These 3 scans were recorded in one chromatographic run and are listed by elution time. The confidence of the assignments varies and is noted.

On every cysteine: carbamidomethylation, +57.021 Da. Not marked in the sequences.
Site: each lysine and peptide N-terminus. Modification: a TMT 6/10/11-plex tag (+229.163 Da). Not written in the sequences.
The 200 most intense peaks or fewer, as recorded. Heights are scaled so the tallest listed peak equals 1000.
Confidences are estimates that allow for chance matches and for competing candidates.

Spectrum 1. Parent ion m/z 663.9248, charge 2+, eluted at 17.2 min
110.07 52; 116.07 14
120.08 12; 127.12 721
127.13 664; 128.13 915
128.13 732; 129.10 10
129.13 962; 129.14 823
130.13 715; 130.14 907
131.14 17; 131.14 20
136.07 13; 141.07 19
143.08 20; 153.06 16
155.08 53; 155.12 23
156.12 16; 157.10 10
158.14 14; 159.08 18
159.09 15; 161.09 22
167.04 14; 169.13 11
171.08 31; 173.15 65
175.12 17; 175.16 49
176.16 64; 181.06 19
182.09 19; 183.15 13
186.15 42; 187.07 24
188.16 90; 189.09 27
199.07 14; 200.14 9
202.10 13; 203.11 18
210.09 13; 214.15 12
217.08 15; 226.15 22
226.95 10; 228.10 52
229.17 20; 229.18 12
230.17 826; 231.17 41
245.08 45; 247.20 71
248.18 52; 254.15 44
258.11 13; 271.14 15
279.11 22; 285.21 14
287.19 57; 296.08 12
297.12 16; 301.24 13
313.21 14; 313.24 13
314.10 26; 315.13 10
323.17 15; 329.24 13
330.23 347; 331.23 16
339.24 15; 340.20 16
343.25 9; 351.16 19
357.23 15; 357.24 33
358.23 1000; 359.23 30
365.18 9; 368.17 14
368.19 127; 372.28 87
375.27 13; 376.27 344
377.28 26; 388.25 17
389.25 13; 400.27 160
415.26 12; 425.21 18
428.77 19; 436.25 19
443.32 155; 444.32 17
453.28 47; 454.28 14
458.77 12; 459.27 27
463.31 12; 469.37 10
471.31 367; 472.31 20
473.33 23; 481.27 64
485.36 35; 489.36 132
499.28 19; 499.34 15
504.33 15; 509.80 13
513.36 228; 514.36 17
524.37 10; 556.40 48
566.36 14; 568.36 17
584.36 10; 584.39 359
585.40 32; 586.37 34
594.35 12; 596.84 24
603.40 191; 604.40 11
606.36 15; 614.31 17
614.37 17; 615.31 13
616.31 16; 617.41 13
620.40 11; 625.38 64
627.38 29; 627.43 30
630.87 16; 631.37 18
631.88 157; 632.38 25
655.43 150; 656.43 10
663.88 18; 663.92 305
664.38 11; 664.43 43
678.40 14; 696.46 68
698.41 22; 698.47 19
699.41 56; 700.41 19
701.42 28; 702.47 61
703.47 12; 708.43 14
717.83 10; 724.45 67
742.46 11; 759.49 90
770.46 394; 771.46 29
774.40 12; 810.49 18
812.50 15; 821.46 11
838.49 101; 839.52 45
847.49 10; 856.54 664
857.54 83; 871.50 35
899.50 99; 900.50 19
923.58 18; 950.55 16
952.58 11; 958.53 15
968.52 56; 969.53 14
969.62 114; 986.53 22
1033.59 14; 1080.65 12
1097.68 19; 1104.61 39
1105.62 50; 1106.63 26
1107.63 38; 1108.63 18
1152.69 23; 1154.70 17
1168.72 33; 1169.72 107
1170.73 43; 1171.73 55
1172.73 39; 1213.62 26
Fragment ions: 376.27 y1 | 489.36 y2 | 603.40 y3 | 702.47 y4 | 759.49 y5 | 856.54 y6 | 428.77 y6^2 | 969.62 y7 | 358.23 b1 | 471.31 b2 | 568.36 b3 | 625.38 b4 | 724.45 b5 | 838.49 b6 | 586.37 y3-NH3 | 742.46 y5-NH3 | 839.52 y6-NH3 | 821.46 b6-NH3 | 330.23 a1 | 443.32 a2 | 696.46 a5 | 810.49 a6 | 663.92 precursor^2 | 129.10 int(GV-CO) | 155.08 int(PG) | 157.10 int(GV) | 254.15 int(PGV) | 271.14 int(GVN) | 368.19 int(PGVN) | 481.27 int(PGVNI) | 230.17 cleaved tag | 127.12 tag reporter | 127.13 tag reporter | 128.13 tag reporter | 128.13 tag reporter | 129.13 tag reporter | 129.14 tag reporter | 130.13 tag reporter | 130.14 tag reporter | 131.14 tag reporter | 131.14 tag reporter | 231.17 cleaved tag iso1 | 331.23 a1 iso1 | 359.23 b1 iso1 | 377.28 y1 iso1 | 444.32 a2 iso1 | 472.31 b2 iso1 | 604.40 y3 iso1 | 664.43 precursor^2 iso1 | 703.47 y4 iso1 | 857.54 y6 iso1
Match: QLPGVNIK - 0.99
Elemental formula: C55[13C]8H109N13[15N]2O15 | Intensity explained: 71% | Cleavages seen: 7 of 7

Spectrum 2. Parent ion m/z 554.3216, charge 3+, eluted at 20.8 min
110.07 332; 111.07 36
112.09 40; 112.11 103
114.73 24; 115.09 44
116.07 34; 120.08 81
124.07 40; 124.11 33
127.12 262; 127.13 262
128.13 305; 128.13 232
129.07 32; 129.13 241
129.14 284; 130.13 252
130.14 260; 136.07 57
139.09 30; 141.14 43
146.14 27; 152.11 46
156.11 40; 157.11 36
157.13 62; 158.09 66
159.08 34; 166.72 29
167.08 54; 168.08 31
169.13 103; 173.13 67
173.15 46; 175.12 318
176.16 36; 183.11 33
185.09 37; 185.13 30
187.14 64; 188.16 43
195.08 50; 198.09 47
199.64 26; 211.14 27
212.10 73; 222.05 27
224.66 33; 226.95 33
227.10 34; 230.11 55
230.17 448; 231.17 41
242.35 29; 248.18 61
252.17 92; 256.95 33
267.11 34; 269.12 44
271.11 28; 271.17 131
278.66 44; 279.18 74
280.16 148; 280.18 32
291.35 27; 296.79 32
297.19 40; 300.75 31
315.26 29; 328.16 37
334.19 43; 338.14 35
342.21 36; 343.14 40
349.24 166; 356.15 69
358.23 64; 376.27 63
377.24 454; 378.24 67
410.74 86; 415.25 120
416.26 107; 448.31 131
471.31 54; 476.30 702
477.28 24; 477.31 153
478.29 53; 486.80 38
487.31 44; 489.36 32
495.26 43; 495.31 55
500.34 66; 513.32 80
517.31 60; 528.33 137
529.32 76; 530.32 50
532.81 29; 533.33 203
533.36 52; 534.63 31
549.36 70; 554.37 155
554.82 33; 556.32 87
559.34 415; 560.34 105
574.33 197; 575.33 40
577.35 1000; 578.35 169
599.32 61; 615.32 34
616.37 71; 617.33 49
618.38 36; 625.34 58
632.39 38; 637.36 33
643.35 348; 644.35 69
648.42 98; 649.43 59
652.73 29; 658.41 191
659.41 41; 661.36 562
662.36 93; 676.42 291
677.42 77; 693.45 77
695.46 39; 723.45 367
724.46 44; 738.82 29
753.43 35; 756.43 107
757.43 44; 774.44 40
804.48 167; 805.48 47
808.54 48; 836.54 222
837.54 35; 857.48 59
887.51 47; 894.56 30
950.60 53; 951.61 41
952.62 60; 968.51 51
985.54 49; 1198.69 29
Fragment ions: 175.12 y1 | 416.26 y4 | 517.31 y5 | 574.33 y6 | 661.36 y7 | 774.44 y8 | 857.48 y9 | 985.54 y10 | 377.24 b1 | 476.30 b2 | 577.35 b3 | 676.42 b4 | 804.48 b5 | 887.51 b6 | 157.11 y1-H2O | 158.09 y1-NH3 | 271.17 y2-NH3 | 342.21 y3-NH3 | 556.32 y6-H2O | 278.66 y6-H2O^2 | 643.35 y7-H2O | 756.43 y8-H2O | 968.51 y10-NH3 | 559.34 b3-H2O | 658.41 b4-H2O | 349.24 a1 | 448.31 a2 | 549.36 a3 | 648.42 a4 | 129.07 int(GA) | 157.13 int(AL-CO) | 159.08 int(GT) | 185.13 int(AL) | 212.10 int(QT(-18.01)) | 230.11 int(TGA) | 112.09 immonium R-NH3 | 120.08 immonium F | 230.17 cleaved tag | 127.12 tag reporter | 127.13 tag reporter | 128.13 tag reporter | 128.13 tag reporter | 129.13 tag reporter | 129.14 tag reporter | 130.13 tag reporter | 130.14 tag reporter | 231.17 cleaved tag iso1 | 378.24 b1 iso1 | 477.31 b2 iso1 | 560.34 b3-H2O iso1 | 575.33 y6 iso1 | 578.35 b3 iso1 | 644.35 y7-H2O iso1 | 649.43 a4 iso1 | 659.41 b4-H2O iso1 | 662.36 y7 iso1 | 677.42 b4 iso1 | 757.43 y8-H2O iso1 | 805.48 b5 iso1
Match: FVTVQT(-18.01)ISGTGALR - 0.75; else FVTVQTIS(-18.01)GTGALR - 0.10
The doubt is over which residue is modified.

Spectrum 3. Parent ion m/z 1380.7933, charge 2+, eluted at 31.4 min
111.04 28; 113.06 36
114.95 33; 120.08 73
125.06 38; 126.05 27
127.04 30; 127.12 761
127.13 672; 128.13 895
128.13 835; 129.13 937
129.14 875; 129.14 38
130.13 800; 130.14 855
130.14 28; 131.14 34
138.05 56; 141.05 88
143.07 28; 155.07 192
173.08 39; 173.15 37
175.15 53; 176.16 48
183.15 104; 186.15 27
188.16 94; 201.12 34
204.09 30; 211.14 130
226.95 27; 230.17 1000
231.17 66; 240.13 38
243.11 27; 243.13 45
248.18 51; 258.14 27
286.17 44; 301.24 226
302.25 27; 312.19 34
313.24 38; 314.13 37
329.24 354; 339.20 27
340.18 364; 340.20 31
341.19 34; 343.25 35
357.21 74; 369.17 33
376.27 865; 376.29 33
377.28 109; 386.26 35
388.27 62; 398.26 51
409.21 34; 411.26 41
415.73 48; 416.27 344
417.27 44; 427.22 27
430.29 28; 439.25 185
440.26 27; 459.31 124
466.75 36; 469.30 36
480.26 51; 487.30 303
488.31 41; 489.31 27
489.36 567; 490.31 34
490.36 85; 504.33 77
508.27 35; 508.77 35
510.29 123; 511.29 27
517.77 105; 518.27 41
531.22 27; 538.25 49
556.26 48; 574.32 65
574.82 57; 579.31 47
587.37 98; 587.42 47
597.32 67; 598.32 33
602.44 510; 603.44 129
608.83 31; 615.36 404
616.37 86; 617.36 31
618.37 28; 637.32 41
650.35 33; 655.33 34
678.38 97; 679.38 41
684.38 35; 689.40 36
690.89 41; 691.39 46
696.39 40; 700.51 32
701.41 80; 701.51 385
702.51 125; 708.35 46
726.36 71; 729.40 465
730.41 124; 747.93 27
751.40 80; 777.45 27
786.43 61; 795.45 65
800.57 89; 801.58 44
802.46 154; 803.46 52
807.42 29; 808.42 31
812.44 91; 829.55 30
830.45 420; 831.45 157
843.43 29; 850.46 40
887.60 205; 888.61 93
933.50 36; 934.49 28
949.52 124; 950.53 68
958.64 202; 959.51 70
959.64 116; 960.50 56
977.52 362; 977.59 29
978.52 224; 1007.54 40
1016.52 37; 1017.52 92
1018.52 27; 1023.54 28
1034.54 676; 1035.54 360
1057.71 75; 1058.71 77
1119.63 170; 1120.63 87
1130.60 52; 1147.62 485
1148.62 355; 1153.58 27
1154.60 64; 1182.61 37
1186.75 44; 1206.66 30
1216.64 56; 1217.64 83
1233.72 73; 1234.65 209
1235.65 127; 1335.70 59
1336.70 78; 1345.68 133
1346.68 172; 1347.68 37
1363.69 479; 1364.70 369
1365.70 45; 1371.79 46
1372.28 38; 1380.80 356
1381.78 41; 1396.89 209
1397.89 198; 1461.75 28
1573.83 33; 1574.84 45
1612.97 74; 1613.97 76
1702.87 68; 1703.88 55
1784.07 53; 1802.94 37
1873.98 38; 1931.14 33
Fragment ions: 376.27 y1 | 489.36 y2 | 602.44 y3 | 701.51 y4 | 800.57 y5 | 887.60 y6 | 958.64 y7 | 1057.71 y8 | 1186.75 y9 | 1396.89 y11 | 1612.97 y13 | 329.24 b1 | 416.27 b2 | 487.30 b3 | 615.36 b4 | 729.40 b5 | 830.45 b6 | 977.52 b7 | 1034.54 b8 | 1147.62 b9 | 1234.65 b10 | 1363.69 b11 | 1573.83 b13 | 1702.87 b14 | 398.26 b2-H2O | 469.30 b3-H2O | 812.44 b6-H2O | 959.51 b7-H2O | 960.50 b7-NH3 | 1016.52 b8-H2O | 1017.52 b8-NH3 | 1130.60 b9-NH3 | 1216.64 b10-H2O | 1345.68 b11-H2O | 301.24 a1 | 388.27 a2 | 459.31 a3 | 587.37 a4 | 701.41 a5 | 802.46 a6 | 949.52 a7 | 1119.63 a9 | 1206.66 a10 | 1335.70 a11 | 1371.79 precursor-NH3^2 | 183.15 int(PL-CO) | 201.12 int(IS) | 211.14 int(PL) | 240.13 int(GIS-H2O) | 243.11 int(QN) | 243.13 int(LE) | 258.14 int(GIS) | 286.17 int(SVV) | 314.13 int(SEP) | 340.18 int(EPL) | 357.21 int(VASV) | 427.22 int(ISEP) | 439.25 int(PLEV) | 510.29 int(PLEVA) | 597.32 int(PLEVAS) | 120.08 immonium F | 230.17 cleaved tag | 127.12 tag reporter | 127.13 tag reporter | 128.13 tag reporter | 128.13 tag reporter | 129.13 tag reporter | 129.14 tag reporter | 129.14 tag reporter | 130.13 tag reporter | 130.14 tag reporter | 130.14 tag reporter | 131.14 tag reporter | 231.17 cleaved tag iso1 | 302.25 a1 iso1 | 341.19 int(EPL) iso1 | 377.28 y1 iso1 | 417.27 b2 iso1 | 440.26 int(PLEV) iso1 | 488.31 b3 iso1 | 489.31 b3 iso2 | 490.36 y2 iso1 | 511.29 int(PLEVA) iso1 | 598.32 int(PLEVAS) iso1 | 603.44 y3 iso1 | 616.37 b4 iso1 | 617.36 b4 iso2 | 702.51 y4 iso1 | 730.41 b5 iso1 | 801.58 y5 iso1 | 803.46 a6 iso1 | 831.45 b6 iso1 | 888.61 y6 iso1 | 950.53 a7 iso1 | 959.64 y7 iso1 | 978.52 b7 iso1 | 1018.52 b8-NH3 iso1 | 1035.54 b8 iso1 | 1058.71 y8 iso1 | 1120.63 a9 iso1 | 1148.62 b9 iso1 | 1217.64 b10-H2O iso1 | 1235.65 b10 iso1 | 1336.70 a11 iso1 | 1346.68 b11-H2O iso1 | 1347.68 b11-H2O iso2 | 1364.70 b11 iso1 | 1365.70 b11 iso2 | 1372.28 precursor-NH3^2 iso1 | 1397.89 y11 iso1 | 1574.84 b13 iso1 | 1613.97 y13 iso1 | 1703.88 b14 iso1
Match: VSAQNTFGISEPLEVASVVIIK isolated at M+1 - 0.99
Elemental formula: C120[13C]8H213N27[15N]2O37 | Intensity explained: 85% | Cleavages seen: 20 of 21

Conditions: The peptides result from digestion with trypsin. The method of fragmentation was HCD.